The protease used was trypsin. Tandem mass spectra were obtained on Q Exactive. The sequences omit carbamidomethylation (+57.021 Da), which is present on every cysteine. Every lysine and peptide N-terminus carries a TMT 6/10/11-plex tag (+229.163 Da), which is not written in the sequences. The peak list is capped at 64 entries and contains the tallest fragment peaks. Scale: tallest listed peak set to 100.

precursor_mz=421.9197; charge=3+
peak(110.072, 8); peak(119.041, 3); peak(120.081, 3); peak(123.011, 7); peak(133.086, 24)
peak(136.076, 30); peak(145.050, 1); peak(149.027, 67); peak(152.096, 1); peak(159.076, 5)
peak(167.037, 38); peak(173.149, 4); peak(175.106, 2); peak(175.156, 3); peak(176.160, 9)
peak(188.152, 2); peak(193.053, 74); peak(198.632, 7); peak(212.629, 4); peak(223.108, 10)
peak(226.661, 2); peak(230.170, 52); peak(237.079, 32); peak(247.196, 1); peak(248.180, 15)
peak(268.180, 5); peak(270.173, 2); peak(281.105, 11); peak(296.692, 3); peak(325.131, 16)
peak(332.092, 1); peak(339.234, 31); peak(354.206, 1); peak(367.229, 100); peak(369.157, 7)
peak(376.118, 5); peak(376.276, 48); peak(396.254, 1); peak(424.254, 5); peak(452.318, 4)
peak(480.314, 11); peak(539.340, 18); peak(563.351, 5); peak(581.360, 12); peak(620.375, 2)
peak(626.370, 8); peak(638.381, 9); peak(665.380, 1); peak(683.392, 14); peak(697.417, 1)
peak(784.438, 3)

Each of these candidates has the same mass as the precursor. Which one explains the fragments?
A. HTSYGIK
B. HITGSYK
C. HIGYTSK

HITGSYK, labeled B.

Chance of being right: 99%
Fragment assignments:
- 376.276: y(1) +K
- 539.340: y(2) +Y
- 270.173: y(2)(2+)
- 626.370: y(3) +S
- 683.392: y(4) +G
- 784.438: y(5) +T
- 367.229: b(1) +H
- 480.314: b(2) +I
- 581.360: b(3) +T
- 638.381: b(4) +G
- 665.380: y(4)-H2O
- 563.351: b(3)-H2O
- 620.375: b(4)-H2O
- 354.206: b(5)-H2O(2+)
- 339.234: a(1)
- 452.318: a(2)
- 159.076: int. TG
- 110.072: immonium H
- 136.076: immonium Y
- 230.170: tag ion